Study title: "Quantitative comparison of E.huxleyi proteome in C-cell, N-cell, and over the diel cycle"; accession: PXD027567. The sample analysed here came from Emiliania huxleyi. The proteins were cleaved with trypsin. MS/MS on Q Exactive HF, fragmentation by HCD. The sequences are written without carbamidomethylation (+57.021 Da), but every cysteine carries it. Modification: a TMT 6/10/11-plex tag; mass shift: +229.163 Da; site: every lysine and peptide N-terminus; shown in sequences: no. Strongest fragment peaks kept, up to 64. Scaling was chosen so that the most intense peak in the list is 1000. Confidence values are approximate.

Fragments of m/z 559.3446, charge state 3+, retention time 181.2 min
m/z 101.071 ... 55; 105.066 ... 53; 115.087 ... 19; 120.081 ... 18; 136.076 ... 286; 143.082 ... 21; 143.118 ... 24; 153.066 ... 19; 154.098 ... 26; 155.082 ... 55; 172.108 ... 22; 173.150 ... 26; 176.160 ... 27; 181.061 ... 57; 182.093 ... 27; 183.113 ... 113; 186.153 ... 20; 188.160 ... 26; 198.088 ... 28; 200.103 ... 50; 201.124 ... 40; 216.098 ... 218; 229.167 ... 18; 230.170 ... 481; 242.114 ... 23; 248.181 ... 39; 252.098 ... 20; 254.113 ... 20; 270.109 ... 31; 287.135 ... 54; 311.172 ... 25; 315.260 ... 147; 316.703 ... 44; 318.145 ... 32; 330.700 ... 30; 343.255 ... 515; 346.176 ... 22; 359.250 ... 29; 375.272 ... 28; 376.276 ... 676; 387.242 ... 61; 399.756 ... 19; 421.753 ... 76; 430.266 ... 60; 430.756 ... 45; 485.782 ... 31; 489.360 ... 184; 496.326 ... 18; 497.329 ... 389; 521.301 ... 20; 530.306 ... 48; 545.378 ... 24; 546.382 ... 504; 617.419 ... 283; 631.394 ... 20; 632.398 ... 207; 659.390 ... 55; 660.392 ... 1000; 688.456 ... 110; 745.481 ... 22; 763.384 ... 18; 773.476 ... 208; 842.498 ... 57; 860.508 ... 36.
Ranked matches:
1. LPGYLSQAAGLK (prob. 99%)
PTMs: only the fixed ones | Elemental formula: C72[13C]8H132N16[15N]2O20 | Explained intensity: 84% | Bond coverage: 10 of 11 | Neutral mass: 1675.012 Da | Residues the ladder does not order: P2-G3
Explained peaks: b4 = 660.392; y1 = 376.276; b1 = 343.255; y3 = 546.382; whole tag = 230.170; b3 = 497.329; imm. Y = 136.076; y4 = 617.419; internal-SQ = 216.098; b5 = 773.476; a4 = 632.398; y2 = 489.360; a1 = 315.260; internal-LS-H2O = 183.113; y5 = 688.456; b6-H2O = 842.498; internal-PG = 155.082; imm. Q = 101.071; internal-SQA = 287.135; internal-QA = 200.103; internal-LS = 201.124; b6 = 860.508; internal-PGY = 318.145; y1-NH3 = 359.250; internal-SQ-H2O = 198.088; internal-QA-CO = 172.108; a5 = 745.481; internal-AA = 143.082; internal-AA-CO = 115.087